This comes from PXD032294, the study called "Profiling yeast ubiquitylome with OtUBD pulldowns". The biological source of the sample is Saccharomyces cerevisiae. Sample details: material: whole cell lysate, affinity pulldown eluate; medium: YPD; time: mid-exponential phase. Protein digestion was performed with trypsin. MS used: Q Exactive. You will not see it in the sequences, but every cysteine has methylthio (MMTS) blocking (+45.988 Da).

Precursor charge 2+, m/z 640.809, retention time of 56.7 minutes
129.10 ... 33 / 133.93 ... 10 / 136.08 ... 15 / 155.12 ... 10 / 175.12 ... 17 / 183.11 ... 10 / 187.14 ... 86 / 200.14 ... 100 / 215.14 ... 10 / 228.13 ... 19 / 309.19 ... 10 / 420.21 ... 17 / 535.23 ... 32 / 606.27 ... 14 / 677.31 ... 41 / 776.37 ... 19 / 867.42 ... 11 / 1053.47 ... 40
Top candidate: NIYNVAAN(deam)GSEK
Probability: 0.99
Alternatives: none in contention
Modifications: deamidation on N8; Formula: C54H85N15O21; Share of listed intensity explained: 67%; Bonds covered: 6 of 11; From protein: DNA polymerase epsilon catalytic subunit A (POL2, P21951); Position in protein: 221-232; Protein's organism: Saccharomyces cerevisiae; Stretches of unproven order: N1-I2, Y3-N4, G9-K12
Labelled peaks: [(129.10, "y1-18"), (136.08, "immonium Y"), (200.14, "a2"), (228.13, "b2"), (420.21, "y4"), (535.23, "y5"), (606.27, "y6"), (677.31, "y7"), (776.37, "y8"), (1053.47, "y10")]